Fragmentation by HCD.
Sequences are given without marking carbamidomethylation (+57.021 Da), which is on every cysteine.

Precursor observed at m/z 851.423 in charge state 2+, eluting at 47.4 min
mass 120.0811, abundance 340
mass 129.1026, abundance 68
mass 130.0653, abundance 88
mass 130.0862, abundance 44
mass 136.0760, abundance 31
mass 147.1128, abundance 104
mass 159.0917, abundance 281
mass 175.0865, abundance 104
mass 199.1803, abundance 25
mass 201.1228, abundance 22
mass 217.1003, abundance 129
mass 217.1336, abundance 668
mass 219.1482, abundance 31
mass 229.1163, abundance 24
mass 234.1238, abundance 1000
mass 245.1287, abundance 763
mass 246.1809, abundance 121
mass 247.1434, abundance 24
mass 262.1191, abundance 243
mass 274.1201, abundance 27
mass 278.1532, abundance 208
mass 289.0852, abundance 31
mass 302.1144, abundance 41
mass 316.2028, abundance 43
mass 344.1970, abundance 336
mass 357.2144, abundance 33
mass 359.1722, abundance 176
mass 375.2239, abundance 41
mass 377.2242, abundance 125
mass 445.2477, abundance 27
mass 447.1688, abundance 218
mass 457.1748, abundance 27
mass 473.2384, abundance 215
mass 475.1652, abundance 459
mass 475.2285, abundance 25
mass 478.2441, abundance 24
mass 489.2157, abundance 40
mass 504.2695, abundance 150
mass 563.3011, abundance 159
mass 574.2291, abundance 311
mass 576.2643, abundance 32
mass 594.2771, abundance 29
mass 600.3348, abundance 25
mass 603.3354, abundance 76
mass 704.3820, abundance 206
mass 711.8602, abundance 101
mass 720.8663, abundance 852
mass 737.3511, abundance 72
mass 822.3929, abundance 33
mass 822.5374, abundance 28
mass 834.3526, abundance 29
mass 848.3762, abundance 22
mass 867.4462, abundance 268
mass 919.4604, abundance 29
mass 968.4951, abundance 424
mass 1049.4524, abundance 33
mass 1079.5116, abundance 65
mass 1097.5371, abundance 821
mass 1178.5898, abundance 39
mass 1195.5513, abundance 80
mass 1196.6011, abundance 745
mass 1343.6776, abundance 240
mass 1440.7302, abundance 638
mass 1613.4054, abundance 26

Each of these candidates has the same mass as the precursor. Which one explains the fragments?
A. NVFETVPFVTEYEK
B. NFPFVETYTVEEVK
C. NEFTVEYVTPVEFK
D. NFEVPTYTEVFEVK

Answer: B
The b and y ions that match come to 1 for A, 15 for B, 1 for C and 6 for D.

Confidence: 0.99
Labelled peaks: immonium F 120.0811, y1-H2O+ 129.1026, y1-NH3+ 130.0862, immonium Y 136.0760, y1+ 147.1128, internal-TV 201.1228, internal-FP-CO 217.1336, internal-FV-CO 219.1482, internal-VE 229.1163, a2+ 234.1238, internal-FP 245.1287, y2+ 246.1809, internal-FV 247.1434, b2+ 262.1191, internal-PFV 344.1970, y3-H2O+ 357.2144, b3+ 359.1722, y3+ 375.2239, internal-PFVE 473.2384, b4-NH3+ 489.2157, y4+ 504.2695, y5+ 603.3354, y6+ 704.3820, y12-H2O++ 711.8602, y12++ 720.8663, internal-PFVETY 737.3511, y7+ 867.4462, y8+ 968.4951, y9+ 1097.5371, y10-H2O+ 1178.5898, y10+ 1196.6011, y11+ 1343.6776, y12+ 1440.7302